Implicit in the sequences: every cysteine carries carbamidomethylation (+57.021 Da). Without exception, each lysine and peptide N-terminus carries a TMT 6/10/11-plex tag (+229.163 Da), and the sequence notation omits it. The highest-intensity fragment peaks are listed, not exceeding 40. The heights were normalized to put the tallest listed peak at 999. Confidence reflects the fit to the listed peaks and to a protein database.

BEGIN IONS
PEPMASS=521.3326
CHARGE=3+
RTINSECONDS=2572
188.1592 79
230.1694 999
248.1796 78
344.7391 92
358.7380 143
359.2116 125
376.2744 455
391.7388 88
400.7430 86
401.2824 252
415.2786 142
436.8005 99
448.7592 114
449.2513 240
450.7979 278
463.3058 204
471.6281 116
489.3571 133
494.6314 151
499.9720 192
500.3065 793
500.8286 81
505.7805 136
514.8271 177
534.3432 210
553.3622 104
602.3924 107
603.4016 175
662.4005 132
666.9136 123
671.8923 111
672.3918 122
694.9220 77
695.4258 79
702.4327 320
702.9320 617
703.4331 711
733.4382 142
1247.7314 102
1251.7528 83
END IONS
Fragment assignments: [(230.1694, "cleaved tag"), (358.7380, "b2^2+"), (359.2116, "b1"), (376.2744, "y1"), (415.2786, "b3^2+"), (450.7979, "b4^2+"), (463.3058, "y2"), (514.8271, "b5^2+"), (534.3432, "y3"), (602.3924, "y7^2+"), (662.4005, "y4"), (733.4382, "y5")]
Sequence: EKLAQASK
Chance of being right: 99%
Other possibilities: nothing close
Modifications: only the fixed ones
Calculated monoisotopic mass: 1560.9808 Da
Intensity explained: 37%
Bond coverage: 7 of 7
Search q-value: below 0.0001
From protein: Splicing factor, suppressor of white-apricot homolog (Sfswap, Q3USH5)
Position in protein: 662-669
Order taken from the database: none

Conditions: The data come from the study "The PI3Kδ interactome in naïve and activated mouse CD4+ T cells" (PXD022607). Source organism: Mus musculus. Sample details: material: CD4+ T cell blasts; extract: streptavidin affinity purification; mixed: p110δ-AviTag vs control pull-down, unstimulated vs TCR-stimulated. Protease used: trypsin. Spectra were recorded on Q Exactive Plus using HCD fragmentation.